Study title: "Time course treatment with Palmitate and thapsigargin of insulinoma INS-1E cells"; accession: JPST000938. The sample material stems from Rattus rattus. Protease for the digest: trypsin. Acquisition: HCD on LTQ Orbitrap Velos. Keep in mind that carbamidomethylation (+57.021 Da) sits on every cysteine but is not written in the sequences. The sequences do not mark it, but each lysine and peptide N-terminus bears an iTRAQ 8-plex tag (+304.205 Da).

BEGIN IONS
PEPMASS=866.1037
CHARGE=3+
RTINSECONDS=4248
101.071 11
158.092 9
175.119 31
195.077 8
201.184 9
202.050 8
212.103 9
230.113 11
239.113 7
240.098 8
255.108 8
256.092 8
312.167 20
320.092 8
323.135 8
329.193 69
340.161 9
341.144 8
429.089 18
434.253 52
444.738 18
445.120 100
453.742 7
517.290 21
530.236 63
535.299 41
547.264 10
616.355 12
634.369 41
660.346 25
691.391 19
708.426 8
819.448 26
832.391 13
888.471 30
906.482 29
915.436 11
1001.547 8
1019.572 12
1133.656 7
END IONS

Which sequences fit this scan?
ETVGQSLLQQTQM[Oxidation]GDIW[Dioxidation]PGR
Posterior probability: 0.90

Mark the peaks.
- imm Q, 101.071
- y1-NH3, 158.092
- y1, 175.119
- int QT-H2O, 212.103
- int QT, 230.113
- y3-NH3, 312.167
- int M[Oxidation]GD, 320.092
- y3, 329.193
- b1, 434.253
- b2-H2O, 517.290
- y4-NH3, 530.236
- b2, 535.299
- y4, 547.264
- b3-H2O, 616.355
- b3, 634.369
- y5, 660.346
- b4, 691.391
- b5, 819.448
- y7, 832.391
- b6-H2O, 888.471
- b6, 906.482
- y8-CH4SO, 915.436
- b7-H2O, 1001.547
- b7, 1019.572